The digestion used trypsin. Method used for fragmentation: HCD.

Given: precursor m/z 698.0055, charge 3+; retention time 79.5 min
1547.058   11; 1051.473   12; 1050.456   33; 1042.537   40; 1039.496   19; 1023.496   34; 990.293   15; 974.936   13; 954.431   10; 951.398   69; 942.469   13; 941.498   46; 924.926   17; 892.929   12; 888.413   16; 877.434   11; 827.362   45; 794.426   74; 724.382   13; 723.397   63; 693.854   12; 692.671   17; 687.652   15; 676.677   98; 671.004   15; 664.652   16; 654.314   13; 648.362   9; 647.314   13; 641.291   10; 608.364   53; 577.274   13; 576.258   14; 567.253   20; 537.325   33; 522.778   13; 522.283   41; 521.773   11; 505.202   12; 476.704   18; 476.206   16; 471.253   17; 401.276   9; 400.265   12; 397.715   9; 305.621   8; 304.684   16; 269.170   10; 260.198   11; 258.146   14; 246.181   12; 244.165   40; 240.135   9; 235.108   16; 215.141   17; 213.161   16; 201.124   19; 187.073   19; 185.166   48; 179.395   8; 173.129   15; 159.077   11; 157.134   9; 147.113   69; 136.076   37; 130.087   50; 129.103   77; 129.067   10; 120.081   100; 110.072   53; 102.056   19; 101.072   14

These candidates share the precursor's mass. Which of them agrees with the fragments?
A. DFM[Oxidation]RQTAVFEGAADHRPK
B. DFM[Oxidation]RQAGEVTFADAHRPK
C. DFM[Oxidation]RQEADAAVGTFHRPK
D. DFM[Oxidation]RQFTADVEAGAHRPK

DFM[Oxidation]RQAGEVTFADAHRPK, choice B.

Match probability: 99%
Fragment assignments:
mz,ion
120.081,immonium F
676.677,precursor-CH4SO(3+)
129.103,y1-H2O
794.426,y7
147.113,y1
951.398,b8
723.397,y6
608.364,y5
110.072,immonium H
130.087,y1-NH3
941.498,y8
1042.537,y9
244.165,y2
537.325,y4
1050.456,b9
567.253,b10-H2O(2+)
187.073,int(GE)
102.056,immonium E
201.124,int(VT)
476.704,b8(2+) M+1
471.253,y8(2+)
924.926,b16(2+)
304.684,y5(2+)
235.108,a2
476.206,b8(2+)
173.129,int(VT-CO)
576.258,b10(2+)
101.072,immonium Q
400.265,y3
521.773,y9(2+)
159.077,int(GE-CO)
129.067,int(AG)
269.170,y4(2+)
641.291,b11-NH3(2+)
397.715,y7(2+)